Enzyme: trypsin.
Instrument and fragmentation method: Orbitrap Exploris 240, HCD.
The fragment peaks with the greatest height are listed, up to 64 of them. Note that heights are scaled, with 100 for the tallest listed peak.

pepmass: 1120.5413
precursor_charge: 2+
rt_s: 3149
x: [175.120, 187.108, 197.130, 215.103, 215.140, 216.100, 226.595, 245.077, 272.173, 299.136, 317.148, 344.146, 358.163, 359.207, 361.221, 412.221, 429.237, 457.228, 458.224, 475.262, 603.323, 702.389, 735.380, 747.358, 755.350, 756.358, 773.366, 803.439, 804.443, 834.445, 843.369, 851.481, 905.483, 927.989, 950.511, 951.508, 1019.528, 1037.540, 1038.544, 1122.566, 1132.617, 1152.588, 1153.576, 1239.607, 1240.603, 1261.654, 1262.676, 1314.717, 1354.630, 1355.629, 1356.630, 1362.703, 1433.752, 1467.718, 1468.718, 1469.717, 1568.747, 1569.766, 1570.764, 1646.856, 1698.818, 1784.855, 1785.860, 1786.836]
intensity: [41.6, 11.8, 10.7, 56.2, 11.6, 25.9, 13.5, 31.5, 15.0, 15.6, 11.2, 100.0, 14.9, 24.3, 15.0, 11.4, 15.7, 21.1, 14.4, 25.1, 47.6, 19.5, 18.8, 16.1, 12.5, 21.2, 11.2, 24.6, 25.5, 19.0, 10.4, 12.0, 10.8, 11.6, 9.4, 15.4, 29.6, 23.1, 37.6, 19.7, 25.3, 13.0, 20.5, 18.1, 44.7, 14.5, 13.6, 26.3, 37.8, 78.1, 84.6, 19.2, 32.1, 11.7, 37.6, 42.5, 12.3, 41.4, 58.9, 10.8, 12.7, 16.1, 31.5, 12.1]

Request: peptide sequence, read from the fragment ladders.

The uncharged mass of the precursor at m/z 1120.5413 (2+) is 2239.068 Da.

y series (read from the C-terminus; start 19.018, water plus a proton):
y1 175.120: +156.102 = R
y3 361.221: +186.101 = a gap that may be S + V (this step gives no order)
y4 475.262: +114.041 = N
y5 603.323: +128.061 = Q
y6 702.389: +99.066 = V
y7 803.439: +101.050 = T
y8 950.511: +147.072 = F
y9 1037.540: +87.029 = S
y11 1239.607: +202.067 = a gap that may be A + M, or D + S (this step gives no order)
y12 1354.630: +115.023 = D
y13 1467.718: +113.088 = L/I
y14 1568.747: +101.029 = T
Final y -> MH+: 671.33 = a gap, left open

b series, N-terminal end first, starting from the mass of a proton (1.007):
b2 215.103: +214.096 = a gap that may be D + V (this step gives no order)
b3 344.146: +129.043 = E
b4 457.228: +113.082 = L/I
b 773.366: +316.138 = a gap that may be C(+57.02) + R (this step gives no order)

Given the precursor mass, the b ion at 457.228 and the y ion at 1568.747 break bonds that are 215.11 apart: a gap that may be K + S, or N + T, or Q + S (this step gives no order)

These steps get as far as [gap 214.096]EL[gap 215.11]TLD[gap 202.067]SFTVQN[gap 186.101]R, leaving the gaps open. Read L as L or I.

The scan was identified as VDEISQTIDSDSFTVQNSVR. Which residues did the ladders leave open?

VD accounts for the 214.096 gap (calc. 214.095).
SQ accounts for the 215.11 gap (calc. 215.091).
SD accounts for the 202.067 gap (calc. 202.059).
SV accounts for the 186.101 gap (calc. 186.100).
Peptide mass: 2239.060 Da (calculated).

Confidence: very high
Interpreted peaks: y1 +R 175.120; y3 +SV 361.221; y4 +N 475.262; y5 +Q 603.323; y6 +V 702.389; y7 +T 803.439; y8 +F 950.511; y9 +S 1037.540; y11 +SD 1239.607; y12 +D 1354.630; y13 +I 1467.718; y14 +T 1568.747; b2 +VD 215.103; b3 +E 344.146; b4 +I 457.228; b7 +SQT 773.366; y9-18 1019.528; b7-18 755.350; a2 187.108; a4 429.237; internal SQT-18 299.136; internal SQT 317.148; internal DEI 358.163; internal EISQ 458.224; y7 isotope 804.443